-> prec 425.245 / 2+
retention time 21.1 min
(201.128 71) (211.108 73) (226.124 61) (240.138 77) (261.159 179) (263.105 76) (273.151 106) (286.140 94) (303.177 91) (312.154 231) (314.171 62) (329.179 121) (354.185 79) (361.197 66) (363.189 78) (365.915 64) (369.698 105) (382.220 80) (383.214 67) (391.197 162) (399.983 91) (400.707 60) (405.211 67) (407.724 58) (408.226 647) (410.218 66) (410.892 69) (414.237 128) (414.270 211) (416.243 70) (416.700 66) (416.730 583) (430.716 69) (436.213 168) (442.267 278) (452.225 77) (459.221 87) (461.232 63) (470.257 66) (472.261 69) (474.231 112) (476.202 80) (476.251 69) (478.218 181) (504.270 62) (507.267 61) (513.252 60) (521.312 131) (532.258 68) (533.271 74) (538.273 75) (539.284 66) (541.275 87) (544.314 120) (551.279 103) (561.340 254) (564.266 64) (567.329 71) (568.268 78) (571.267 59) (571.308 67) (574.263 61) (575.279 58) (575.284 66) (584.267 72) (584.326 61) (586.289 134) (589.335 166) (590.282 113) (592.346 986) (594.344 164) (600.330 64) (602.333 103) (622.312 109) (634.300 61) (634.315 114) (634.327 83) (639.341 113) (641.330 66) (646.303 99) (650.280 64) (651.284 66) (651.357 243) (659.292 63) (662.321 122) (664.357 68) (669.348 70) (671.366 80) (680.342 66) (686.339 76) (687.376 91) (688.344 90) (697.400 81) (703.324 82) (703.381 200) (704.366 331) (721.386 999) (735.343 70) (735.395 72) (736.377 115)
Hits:
1. KEAIFNK	99%
Modifications: none
Chemical formula: C39H64N10O11
Bonds covered: 6 of 6
Order not fixed by the main ion series: none
Annotated peaks: {"721.386": "y6", "592.346": "y5", "408.226": "y3", "416.730": "p-NH3^2", "704.366": "y6-NH3", "442.267": "b4", "561.340": "a5", "312.154": "b3-NH3", "414.270": "a4", "703.381": "b6", "261.159": "y2", "589.335": "b5", "391.197": "y3-NH3", "521.312": "y4", "329.179": "b3", "240.138": "b2-H2O", "416.243": "p-H2O^2", "361.197": "y6^2", "314.171": "EAI internal"}

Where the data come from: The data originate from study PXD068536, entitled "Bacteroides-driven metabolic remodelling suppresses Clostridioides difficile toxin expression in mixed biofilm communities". This sample is of Phocaeicola dorei CL02T00C15 origin. The study asks how Bacteroides species change Clostridioides difficile toxin expression in mixed biofilms. Proteomics compares Phocaeicola (Bacteroides) dorei biofilms grown alone with biofilms co-cultured with C. difficile, three biological replicates each. Experimental condition: strain: CL02T00C15; medium: SAB+ broth. The digesting enzyme was trypsin. Measurements were performed with timsTOF Pro as the instrument.